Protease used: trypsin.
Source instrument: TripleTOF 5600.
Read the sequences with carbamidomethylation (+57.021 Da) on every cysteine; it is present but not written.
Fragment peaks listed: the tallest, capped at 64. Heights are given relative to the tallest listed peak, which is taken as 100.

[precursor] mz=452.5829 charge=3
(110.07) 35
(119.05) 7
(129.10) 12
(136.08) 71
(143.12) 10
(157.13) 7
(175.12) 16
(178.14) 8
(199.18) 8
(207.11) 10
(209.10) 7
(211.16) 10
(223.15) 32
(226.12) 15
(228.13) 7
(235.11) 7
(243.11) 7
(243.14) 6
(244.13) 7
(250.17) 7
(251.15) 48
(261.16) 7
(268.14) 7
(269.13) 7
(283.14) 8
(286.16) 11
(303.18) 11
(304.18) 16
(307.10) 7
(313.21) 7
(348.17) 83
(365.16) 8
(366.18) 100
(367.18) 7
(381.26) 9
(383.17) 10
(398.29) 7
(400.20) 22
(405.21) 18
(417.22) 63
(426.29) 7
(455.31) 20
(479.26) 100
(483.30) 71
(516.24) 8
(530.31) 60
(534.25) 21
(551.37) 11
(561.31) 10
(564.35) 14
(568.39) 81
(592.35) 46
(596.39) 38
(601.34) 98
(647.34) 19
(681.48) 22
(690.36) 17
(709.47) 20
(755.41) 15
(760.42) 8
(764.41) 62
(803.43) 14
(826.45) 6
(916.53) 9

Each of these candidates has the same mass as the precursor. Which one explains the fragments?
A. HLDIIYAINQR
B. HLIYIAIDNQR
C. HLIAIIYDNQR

Selected: A, HLDIIYAINQR. Number of matched b and y ions: 12 for A, 4 for B and 4 for C.

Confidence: probable
Marked peaks:
110.07 immonium H
136.08 immonium Y
175.12 y1
207.11 YA-CO internal
223.15 a2
228.13 IN internal
235.11 YA internal
243.11 NQ internal
251.15 b2
286.16 y2-NH3
303.18 y2
348.17 b3-H2O
366.18 b3
400.20 y3-NH3
417.22 y3
479.26 b4
530.31 y4
564.35 a5
592.35 b5
601.34 y5
755.41 b6
764.41 y6
826.45 b7